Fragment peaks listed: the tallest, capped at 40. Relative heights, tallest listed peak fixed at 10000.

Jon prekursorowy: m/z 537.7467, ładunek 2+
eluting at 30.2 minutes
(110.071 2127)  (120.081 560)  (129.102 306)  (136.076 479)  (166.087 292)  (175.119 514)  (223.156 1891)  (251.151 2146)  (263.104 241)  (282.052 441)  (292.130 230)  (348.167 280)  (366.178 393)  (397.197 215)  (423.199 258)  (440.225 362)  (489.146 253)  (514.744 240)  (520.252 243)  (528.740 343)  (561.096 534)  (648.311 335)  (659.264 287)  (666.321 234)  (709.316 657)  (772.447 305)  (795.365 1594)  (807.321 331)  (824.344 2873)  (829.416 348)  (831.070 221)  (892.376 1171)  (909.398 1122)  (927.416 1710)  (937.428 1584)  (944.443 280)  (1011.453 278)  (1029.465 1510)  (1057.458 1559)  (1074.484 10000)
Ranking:
#1 HLDGKDENF - secure
Molecular formula: C46H67N13O17 | Monoisotopic mass: 1073.4778 Da | Mass error: +1.0 ppm | Intensity explained: 70% | Bond coverage: 7 of 8 | Protein: M-phase phosphoprotein 8 (MPHOSPH8, Q99549) | Organism: Homo sapiens | Observed mass: 1073.479 Da | Stretches of unproven order: K5-D6
Peak identities: immonium H 110.07, immonium F 120.08, y1+ 166.09, a2+ 223.16, b2+ 251.15, y2-NH3+ 263.10, b3-H2O+ 348.17, b3+ 366.18, b4+ 423.20, parent-H2O++ 528.74, b6-H2O+ 648.31, b6+ 666.32, y6+ 709.32, b7+ 795.37, y7-NH3+ 807.32, y7+ 824.34, b8-NH3+ 892.38, y8+ 937.43, parent+ 1074.48

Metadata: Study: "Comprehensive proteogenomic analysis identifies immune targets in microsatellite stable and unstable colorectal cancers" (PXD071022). The sample originates from Homo sapiens. There was no protease digestion in this experiment. Measurements were performed with Orbitrap Ascend as the instrument.